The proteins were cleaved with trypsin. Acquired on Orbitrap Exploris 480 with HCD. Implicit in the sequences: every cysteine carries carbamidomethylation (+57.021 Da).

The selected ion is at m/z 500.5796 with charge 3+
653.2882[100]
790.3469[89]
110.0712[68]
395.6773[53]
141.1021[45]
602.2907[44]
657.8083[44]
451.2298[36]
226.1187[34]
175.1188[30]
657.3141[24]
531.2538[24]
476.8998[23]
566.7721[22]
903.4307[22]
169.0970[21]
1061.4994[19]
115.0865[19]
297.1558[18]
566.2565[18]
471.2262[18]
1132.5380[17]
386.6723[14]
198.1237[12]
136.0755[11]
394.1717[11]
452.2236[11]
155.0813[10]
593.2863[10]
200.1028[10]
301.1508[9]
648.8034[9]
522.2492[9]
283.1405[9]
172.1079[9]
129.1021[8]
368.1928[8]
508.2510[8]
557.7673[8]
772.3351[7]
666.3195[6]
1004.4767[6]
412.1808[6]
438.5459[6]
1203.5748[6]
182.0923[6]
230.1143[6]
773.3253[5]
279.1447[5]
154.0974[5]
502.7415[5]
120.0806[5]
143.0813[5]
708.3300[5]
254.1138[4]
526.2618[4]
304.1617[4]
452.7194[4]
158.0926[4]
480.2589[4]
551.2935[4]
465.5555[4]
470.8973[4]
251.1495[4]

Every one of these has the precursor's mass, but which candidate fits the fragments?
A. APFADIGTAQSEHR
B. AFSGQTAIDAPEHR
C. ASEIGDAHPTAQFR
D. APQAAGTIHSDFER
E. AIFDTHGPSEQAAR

D, APQAAGTIHSDFER.

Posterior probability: 0.99
Fragment assignments:
- y1, 175.12
- y2, 304.16
- y3, 451.23
- y3^2, 226.12
- y4, 566.26
- y5, 653.29
- y6, 790.35
- y6^2, 395.68
- y7, 903.43
- y7^2, 452.22
- y8, 1004.48
- y8^2, 502.74
- y9, 1061.50
- y9^2, 531.25
- y10, 1132.54
- y10^2, 566.77
- y11, 1203.57
- y11^2, 602.29
- y12^2, 666.32
- y13^3, 476.90
- b2, 169.10
- b3, 297.16
- b4, 368.19
- y1-NH3, 158.09
- y6-H2O, 772.34
- y6-NH3, 773.33
- y6-H2O^2, 386.67
- y9-H2O^2, 522.25
- y10-H2O^2, 557.77
- y11-H2O^2, 593.29
- y12-H2O^2, 657.31
- y12-NH3^2, 657.81
- b3-H2O, 279.14
- a2, 141.10
- internal AA-CO, 115.09
- internal AA, 143.08
- internal QA-CO, 172.11
- internal QA, 200.10
- internal AGT, 230.11
- internal IH, 251.15
- internal AAGT, 301.15
- internal PQAAGT, 526.26
- Imm-H, 110.07
- Imm-F, 120.08